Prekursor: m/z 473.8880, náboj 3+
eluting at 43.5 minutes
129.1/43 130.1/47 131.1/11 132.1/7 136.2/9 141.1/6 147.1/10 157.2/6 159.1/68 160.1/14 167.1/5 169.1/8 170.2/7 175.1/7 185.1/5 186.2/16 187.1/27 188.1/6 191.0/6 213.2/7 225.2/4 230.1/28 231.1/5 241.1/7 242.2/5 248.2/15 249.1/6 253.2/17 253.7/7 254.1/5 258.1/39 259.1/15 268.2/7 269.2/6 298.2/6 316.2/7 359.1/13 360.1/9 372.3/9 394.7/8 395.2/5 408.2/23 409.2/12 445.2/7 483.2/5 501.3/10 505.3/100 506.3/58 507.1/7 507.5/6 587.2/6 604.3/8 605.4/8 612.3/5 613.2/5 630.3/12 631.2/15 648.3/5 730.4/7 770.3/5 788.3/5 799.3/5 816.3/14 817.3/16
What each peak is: y1-H2O 129.1 | y1-NH3 130.1 | y1 147.1 | W immonium 159.1 | b2-NH3 169.1 | b2 186.2 | b3-H2O 225.2 | y2-H2O 230.1 | y2 248.2 | y4²⁺ 253.2 | b4 372.3 | y3 408.2 | b5-H2O 483.2 | b5 501.3 | y4 505.3 | y5 604.3 | b6-H2O 612.3 | b6 630.3 | b7-NH3 799.3 | b7 816.3
Peptide call: GKGEEEWVPC(cam)TK
How sure: 99%
Elemental formula: C61H94N16O21S
Calculated monoisotopic mass: 1418.6500 Da
Precursor error: -5.5 ppm
Backbone bonds with an ion: 9 of 11
Protein: Small ribosomal subunit protein uS5 (AB1Y20_004069, A0AB34J8R8)

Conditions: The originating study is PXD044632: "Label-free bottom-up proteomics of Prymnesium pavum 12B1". The sample derives from Prymnesium parvum. Recorded for this sample: strain: 12B1; material: lyophilized cell pellet; extract: tryptic peptides (urea/SDS lysate). The protein sample was treated with trypsin for digestion. Note that the data were acquired on Orbitrap Fusion with HCD fragmentation. Fragment m/z values are accurate only to about 0.5.